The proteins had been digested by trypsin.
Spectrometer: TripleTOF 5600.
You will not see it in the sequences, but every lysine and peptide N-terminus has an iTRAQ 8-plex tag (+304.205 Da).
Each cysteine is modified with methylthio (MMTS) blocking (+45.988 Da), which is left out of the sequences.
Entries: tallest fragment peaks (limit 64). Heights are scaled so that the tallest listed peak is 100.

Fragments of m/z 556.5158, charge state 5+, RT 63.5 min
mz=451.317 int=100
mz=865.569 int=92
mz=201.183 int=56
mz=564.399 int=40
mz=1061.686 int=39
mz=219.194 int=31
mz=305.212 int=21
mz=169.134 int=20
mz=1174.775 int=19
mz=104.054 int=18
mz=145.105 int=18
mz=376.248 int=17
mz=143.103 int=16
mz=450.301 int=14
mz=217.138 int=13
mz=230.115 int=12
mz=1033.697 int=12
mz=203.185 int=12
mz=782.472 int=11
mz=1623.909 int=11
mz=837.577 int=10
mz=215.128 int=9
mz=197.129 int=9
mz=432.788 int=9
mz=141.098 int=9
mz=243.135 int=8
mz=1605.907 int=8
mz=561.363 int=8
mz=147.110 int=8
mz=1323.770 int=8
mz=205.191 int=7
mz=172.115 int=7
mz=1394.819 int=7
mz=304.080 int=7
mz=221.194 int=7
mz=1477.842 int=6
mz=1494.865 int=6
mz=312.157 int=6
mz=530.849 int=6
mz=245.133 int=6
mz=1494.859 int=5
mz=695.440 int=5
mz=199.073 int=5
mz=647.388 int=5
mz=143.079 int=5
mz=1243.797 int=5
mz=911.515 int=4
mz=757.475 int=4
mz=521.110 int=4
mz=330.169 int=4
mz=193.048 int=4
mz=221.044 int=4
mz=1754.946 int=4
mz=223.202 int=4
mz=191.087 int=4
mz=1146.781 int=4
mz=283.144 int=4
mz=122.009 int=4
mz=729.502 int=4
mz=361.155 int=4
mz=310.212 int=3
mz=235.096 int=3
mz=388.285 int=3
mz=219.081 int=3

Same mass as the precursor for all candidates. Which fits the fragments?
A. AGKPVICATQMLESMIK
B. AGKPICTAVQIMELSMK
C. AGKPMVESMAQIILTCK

AGKPVICATQMLESMIK, listed as A.

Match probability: 0.99
Interpreted peaks: 104.054 = immonium M, 169.134 = internal-PV-CO, 197.129 = internal-PV, 217.138 = internal-ML-CO, 219.081 = internal-SM, 230.115 = internal-TQ, 243.135 = internal-LE, 245.133 = internal-ML, 305.212 = intact tag, 310.212 = internal-PVI, 361.155 = internal-TQM, 376.248 = b1+, 451.317 = y1+, 564.399 = y2+, 695.440 = y3+, 782.472 = y4+, 837.577 = a3+, 865.569 = b3+, 911.515 = y5+, 1033.697 = a5+, 1061.686 = b5+, 1146.781 = a6+, 1174.775 = b6+, 1323.770 = b7+, 1394.819 = b8+, 1477.842 = b9-H2O+, 1605.907 = b10-H2O+, 1623.909 = b10+, 1754.946 = b11+